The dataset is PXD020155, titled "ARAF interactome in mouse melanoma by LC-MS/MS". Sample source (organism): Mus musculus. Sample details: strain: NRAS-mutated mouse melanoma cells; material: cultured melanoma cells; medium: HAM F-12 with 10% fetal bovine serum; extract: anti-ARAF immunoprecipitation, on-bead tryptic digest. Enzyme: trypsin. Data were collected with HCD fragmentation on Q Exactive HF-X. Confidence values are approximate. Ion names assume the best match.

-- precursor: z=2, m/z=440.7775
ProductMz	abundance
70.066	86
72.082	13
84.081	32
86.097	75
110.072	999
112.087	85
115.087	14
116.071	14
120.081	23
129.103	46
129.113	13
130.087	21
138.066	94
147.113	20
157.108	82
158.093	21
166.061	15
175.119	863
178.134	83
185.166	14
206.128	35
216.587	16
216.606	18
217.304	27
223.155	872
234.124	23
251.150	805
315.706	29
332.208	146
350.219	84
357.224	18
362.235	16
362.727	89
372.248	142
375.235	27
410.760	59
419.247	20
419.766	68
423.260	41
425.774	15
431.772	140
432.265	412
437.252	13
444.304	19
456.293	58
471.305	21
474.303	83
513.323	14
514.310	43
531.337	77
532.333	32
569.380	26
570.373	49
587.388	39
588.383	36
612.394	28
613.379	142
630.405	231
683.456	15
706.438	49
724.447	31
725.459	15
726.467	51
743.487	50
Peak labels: 175.119: y1 +R, 444.304: y3 +LR, 531.337: y4 +S, 630.405: y5 +V, 315.706: y5^2, 743.487: y6 +L, 372.248: y6^2, 251.150: b2 +HL, 350.219: b3 +V, 437.252: b4 +S, 706.438: b6 +LR, 157.108: y1-18, 158.093: y1-17, 513.323: y4-18, 514.310: y4-17, 612.394: y5-18, 613.379: y5-17, 726.467: y6-17, 332.208: b3-18, 223.155: a2, 431.772: p-18^2, 432.265: p-17^2, 357.224: int(SLR), 456.293: int(VSLR), 72.082: imm(V), 86.097: imm(L/I), 110.072: imm(H), 112.087: imm(R-17), 129.113: imm(R)
Shortlist: {"HLVSLRR": 0.95}
Modified residues: none
Monoisotopic mass: 879.5403 Da
Error: +0.2 ppm
Share of listed intensity explained: 82%
Bond coverage: 5 of 6
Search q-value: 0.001
Source protein: 2-oxoglutarate dehydrogenase-like, mitochondrial (Ogdhl, E9Q7L0)
Organism: Mus musculus
Observed mass: 879.540 Da
Residues the ladder does not order: L5-R6